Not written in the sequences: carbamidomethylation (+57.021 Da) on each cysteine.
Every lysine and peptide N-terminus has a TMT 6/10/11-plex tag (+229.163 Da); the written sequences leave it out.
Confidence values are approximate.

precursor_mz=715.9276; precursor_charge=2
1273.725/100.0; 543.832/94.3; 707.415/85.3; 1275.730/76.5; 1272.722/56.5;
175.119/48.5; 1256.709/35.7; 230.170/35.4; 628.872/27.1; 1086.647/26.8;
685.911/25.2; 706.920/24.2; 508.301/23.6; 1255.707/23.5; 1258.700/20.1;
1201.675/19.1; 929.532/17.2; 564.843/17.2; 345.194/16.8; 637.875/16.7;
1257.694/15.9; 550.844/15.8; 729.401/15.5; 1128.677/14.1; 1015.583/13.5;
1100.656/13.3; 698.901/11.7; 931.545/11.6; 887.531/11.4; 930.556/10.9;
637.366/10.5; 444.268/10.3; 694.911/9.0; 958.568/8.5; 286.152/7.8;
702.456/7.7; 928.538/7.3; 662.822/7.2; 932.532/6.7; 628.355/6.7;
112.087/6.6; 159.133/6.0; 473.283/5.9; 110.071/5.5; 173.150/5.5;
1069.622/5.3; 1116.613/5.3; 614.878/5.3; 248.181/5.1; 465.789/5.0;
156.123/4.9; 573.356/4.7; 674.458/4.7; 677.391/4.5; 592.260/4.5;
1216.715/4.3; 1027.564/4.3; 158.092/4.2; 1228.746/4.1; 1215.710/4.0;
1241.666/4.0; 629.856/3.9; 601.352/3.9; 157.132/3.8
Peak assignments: 543.832 -> y8++; 707.415 -> p-NH3++; 175.119 -> y1+; 230.170 -> whole tag; 628.872 -> b8++; 1086.647 -> y8+; 706.920 -> p-H2O++; 508.301 -> b6++; 564.843 -> b7++; 345.194 -> b1+; 729.401 -> y7+; 1128.677 -> b7+; 887.531 -> b4+; 444.268 -> b4++; 958.568 -> b5+; 286.152 -> y2-NH3+; 702.456 -> b2+; 112.087 -> imm R-NH3; 473.283 -> y4+; 1069.622 -> y8-NH3+; 674.458 -> a2+; 158.092 -> y1-NH3+
What it could be:
1. DKGQAGLQR (99%)
Modified residues: only the fixed ones
Error: -0.0 ppm
Explained intensity: 45%
Bonds covered: 7 of 8
Neutral mass: 1429.841 Da

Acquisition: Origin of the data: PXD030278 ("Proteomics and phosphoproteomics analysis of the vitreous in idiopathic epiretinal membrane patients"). The sample comes from Homo sapiens. The sample: material: vitreous humor. The protease here was trypsin. Which instrument and fragmentation? Orbitrap Exploris 480 and HCD.